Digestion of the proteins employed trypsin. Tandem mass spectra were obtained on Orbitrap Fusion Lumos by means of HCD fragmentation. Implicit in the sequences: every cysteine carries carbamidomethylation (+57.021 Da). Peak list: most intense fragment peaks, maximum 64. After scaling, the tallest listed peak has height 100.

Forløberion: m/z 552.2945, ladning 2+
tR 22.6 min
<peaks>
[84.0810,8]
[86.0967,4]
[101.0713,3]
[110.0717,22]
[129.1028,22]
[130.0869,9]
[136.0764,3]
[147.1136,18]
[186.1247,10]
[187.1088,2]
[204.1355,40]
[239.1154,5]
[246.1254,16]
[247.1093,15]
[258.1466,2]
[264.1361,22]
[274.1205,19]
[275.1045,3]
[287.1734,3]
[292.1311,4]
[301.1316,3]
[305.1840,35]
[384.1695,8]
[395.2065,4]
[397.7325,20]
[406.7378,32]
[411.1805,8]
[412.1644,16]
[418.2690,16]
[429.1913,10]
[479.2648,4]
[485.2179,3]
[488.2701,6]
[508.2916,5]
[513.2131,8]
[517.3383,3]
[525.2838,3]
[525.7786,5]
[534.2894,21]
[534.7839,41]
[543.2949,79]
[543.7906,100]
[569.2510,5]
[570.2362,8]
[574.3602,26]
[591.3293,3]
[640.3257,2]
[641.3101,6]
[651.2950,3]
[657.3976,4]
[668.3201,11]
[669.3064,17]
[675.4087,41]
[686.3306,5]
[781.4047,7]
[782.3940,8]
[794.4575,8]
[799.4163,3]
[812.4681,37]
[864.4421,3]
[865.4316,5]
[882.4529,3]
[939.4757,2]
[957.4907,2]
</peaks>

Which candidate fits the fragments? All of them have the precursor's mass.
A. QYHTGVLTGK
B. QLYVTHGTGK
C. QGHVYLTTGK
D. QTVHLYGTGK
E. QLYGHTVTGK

Option A, QYHTGVLTGK. Matching b and y ions: 15 for A, 6 for B, 6 for C, 6 for D and 6 for E.

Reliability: 0.99
Matched peaks:
ion	m/z
parent-NH3²⁺	543.7906
parent-H2O²⁺	543.2949
y7	675.4087
y2	204.1355
y8	812.4681
y3	305.1840
y8²⁺	406.7378
y6	574.3602
a2	264.1361
Imm-H	110.0717
y1-H2O	129.1028
y8-H2O²⁺	397.7325
b2-H2O	274.1205
y1	147.1136
b6-NH3	669.3064
b3-NH3	412.1644
y4	418.2690
b6-H2O	668.3201
b3	429.1913
y2-H2O	186.1247
y1-NH3	130.0869
b3-H2O	411.1805
b4-NH3	513.2131
Imm-K-NH3	84.0810
b7-NH3	782.3940
b5-NH3	570.2362
y8-H2O	794.4575
b7-H2O	781.4047
y9²⁺	488.2701
b6	686.3306
b5-H2O	569.2510
internal-HT	239.1154
y9-H2O²⁺	479.2648
internal-HTGV	395.2065
Imm-L/I	86.0967
y7-H2O	657.3976
b2	292.1311
Imm-Y	136.0764
b7	799.4163
internal-YH	301.1316
y3-H2O	287.1734
a1	101.0713
y5	517.3383
b2-NH3	275.1045
b8-H2O	882.4529
b9-H2O	939.4757
internal-TGV	258.1466
y2-NH3	187.1088
b9	957.4907